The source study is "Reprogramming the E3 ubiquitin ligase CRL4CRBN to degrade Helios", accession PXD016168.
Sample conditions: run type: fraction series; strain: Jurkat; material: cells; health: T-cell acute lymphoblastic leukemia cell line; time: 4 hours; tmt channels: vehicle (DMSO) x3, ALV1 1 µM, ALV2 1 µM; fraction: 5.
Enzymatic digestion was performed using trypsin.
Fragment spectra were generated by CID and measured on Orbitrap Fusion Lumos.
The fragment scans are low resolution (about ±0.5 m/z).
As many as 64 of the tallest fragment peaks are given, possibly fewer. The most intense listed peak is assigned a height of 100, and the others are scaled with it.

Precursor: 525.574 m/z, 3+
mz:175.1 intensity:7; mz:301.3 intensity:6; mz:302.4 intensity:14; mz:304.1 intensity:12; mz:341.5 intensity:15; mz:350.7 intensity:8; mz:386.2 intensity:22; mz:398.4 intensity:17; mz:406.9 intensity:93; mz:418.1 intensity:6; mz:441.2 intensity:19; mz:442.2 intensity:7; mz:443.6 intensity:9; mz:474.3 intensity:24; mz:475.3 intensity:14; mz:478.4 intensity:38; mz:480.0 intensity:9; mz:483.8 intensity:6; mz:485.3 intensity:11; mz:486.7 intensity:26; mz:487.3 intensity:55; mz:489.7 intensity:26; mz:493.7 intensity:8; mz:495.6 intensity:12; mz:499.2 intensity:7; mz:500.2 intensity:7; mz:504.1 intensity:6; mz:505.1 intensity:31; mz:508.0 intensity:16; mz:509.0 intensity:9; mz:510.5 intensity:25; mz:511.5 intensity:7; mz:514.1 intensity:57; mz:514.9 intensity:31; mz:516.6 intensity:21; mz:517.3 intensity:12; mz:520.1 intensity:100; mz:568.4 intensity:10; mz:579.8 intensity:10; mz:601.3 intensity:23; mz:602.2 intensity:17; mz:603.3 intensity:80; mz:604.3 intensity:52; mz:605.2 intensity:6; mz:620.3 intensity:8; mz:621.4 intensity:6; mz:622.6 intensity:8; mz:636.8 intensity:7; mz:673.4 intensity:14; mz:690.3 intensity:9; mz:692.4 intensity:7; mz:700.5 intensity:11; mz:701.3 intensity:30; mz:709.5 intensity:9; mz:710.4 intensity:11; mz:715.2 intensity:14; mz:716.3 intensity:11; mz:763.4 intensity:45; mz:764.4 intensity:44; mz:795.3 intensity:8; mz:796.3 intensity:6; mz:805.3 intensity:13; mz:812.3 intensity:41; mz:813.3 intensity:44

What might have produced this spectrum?
[TMT6plex]-PFEC[Carbamidomethyl]PNC[Carbamidomethyl]HER
Certainty: high, 99%

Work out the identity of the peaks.
175.1 [y1], 301.3 [y4++], 304.1 [y2], 406.9 [y6++], 441.2 [y3], 442.2 [y3 iso1], 474.3 [b2], 486.7 [y7++], 601.3 [y4], 603.3 [b3], 701.3 [b9++], 715.2 [y5], 763.4 [b4], 795.3 [y6-NH3], 812.3 [y6]

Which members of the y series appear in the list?
y1, y2, y3, y4, y5, y6 and y7.

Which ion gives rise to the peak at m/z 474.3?
The signal at m/z 474.3 is annotated b2: the first 2 residues (PF), charge 1+.

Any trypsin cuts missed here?
Zero.

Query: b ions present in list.
b2, b3, b4 and b9.